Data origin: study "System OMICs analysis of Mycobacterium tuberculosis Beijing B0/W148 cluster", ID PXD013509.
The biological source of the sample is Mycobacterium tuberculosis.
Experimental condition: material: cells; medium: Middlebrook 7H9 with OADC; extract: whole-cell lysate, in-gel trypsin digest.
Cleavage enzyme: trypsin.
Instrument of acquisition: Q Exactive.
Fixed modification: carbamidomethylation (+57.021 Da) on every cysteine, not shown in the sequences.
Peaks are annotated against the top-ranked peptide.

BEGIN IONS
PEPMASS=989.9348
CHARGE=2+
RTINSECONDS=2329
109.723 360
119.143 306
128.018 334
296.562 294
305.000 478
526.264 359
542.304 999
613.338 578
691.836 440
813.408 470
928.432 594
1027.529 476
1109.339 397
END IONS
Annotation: y6 at 542.304; y10 at 928.432; y7 at 613.338; y11 at 1027.529; y9 at 813.408
Interpretation: ADADTTDFDVDAEAPGGGVR
How sure: probable, 90%
Lower-ranked matches: none in contention
PTMs: none; Molecular formula: C81H123N23O35; Precursor mass error: -0.1 ppm; Backbone bonds with an ion: 5 of 19; Measured neutral mass: 1977.855 Da; Order not shown by the fragments: A1-D9, A12-E13, P15-R20